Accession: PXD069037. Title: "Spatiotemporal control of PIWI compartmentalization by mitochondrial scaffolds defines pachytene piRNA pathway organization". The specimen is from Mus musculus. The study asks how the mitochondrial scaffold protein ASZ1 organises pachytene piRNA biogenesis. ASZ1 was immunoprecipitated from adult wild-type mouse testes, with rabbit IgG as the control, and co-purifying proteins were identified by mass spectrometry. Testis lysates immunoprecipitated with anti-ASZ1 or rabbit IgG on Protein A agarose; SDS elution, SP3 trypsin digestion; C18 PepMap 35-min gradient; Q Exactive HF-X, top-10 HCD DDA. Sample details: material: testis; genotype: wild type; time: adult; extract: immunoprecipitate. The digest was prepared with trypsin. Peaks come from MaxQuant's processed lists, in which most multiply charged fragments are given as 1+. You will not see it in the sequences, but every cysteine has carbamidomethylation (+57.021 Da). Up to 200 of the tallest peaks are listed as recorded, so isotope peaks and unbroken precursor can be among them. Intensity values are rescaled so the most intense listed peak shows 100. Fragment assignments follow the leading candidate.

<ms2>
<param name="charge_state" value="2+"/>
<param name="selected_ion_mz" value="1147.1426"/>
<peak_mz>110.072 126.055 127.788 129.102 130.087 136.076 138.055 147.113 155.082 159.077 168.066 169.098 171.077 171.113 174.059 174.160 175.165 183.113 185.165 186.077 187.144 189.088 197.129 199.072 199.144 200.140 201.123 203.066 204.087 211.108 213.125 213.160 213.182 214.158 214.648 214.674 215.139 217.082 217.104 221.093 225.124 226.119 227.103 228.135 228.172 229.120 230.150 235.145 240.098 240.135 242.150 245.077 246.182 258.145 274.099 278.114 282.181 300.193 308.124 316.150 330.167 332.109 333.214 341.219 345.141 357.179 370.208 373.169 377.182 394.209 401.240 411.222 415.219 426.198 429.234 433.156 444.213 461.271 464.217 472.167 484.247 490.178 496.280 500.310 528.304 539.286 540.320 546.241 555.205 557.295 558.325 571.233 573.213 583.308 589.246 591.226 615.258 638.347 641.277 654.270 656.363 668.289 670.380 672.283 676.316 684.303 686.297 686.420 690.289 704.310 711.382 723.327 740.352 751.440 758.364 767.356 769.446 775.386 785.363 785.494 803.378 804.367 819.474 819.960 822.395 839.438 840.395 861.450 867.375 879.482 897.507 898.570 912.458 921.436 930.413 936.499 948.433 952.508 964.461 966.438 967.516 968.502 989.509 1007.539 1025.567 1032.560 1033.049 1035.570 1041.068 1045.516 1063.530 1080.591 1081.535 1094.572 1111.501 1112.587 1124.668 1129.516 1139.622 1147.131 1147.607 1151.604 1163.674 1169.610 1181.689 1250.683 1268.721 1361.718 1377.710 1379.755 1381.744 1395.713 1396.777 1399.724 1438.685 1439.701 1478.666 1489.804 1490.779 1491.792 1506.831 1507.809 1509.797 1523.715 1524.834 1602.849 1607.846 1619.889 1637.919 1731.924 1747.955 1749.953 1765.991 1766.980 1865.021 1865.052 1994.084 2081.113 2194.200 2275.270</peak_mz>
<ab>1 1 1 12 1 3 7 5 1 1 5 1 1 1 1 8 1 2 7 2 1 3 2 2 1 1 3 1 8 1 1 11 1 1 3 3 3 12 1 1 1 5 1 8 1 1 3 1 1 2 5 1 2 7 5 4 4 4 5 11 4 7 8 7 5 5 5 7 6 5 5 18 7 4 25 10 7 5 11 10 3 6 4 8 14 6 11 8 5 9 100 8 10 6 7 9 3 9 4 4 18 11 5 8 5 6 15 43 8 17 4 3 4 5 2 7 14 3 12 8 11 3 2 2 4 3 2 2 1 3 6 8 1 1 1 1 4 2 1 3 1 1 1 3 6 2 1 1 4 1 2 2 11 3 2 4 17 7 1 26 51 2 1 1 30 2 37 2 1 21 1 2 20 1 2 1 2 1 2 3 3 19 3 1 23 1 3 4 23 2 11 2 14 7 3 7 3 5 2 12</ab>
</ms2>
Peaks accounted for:
147.113  y1 +K
246.182  y2 +V
333.214  y3 +S
461.271  y5 +GA
558.325  y6 +P
686.420  y7 +K
785.494  y8 +V
898.570  y9 +L
1124.668  y11 +PE
1181.689  y12 +G
1268.721  y13 +S
1396.777  y14 +Q
1524.834  y15 +Q
1637.919  y16 +L
819.474  y16^2+
1765.991  y17 +Q
1865.052  y18 +V
1994.084  y19 +E
2081.113  y20 +S
1041.068  y20^2+
2194.200  y21 +L
213.160  b2 +VL
300.193  b3 +S
429.234  b4 +E
528.304  b5 +V
656.363  b6 +Q
769.446  b7 +L
897.507  b8 +Q
1025.567  b9 +Q
1112.587  b10 +S
1169.610  b11 +G
1395.713  b13 +PE
1607.846  b15 +LV
129.102  y1-H2O
130.087  y1-NH3
228.172  y2-H2O
540.320  y6-H2O
1163.674  y12-H2O
1379.755  y14-NH3
1506.831  y15-H2O
1507.809  y15-NH3
1747.955  y17-H2O
1032.560  y20-NH3^2+
282.181  b3-H2O
411.222  b4-H2O
638.347  b6-H2O
751.440  b7-H2O
879.482  b8-H2O
1094.572  b10-H2O
1151.604  b11-H2O
1377.710  b13-H2O
1490.779  b14-H2O
185.165  a2
401.240  a4
500.310  a5
155.082  internal GP
159.077  internal AS
183.113  internal LS-H2O
189.088  internal SE-CO
199.072  internal SE-H2O
200.140  internal VQ-CO
201.123  internal LS
211.108  internal EV-H2O
217.082  internal SE
226.119  internal PGA
227.103  internal PE
228.135  internal VQ
229.120  internal EV
240.135  internal ASV-H2O
242.150  internal QL
258.145  internal ASV
316.150  internal SEV
330.167  internal LSE
341.219  internal VQL
357.179  internal EVQ
370.208  internal QLQ
444.213  internal SEVQ
1491.792  b14-H2O 13C
1766.980  y17 13C
Top hit: VLSEVQLQQSGPELVKPGASVK
Assignment confidence: 0.99
Mods: none
Calculated mass: 2292.2689 Da
Precursor error: +0.8 ppm
Explained intensity: 57%
Cleavages seen: 19 of 21
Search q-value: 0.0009
Neutral mass: 2292.271 Da
Specificity: one end was not made by the enzyme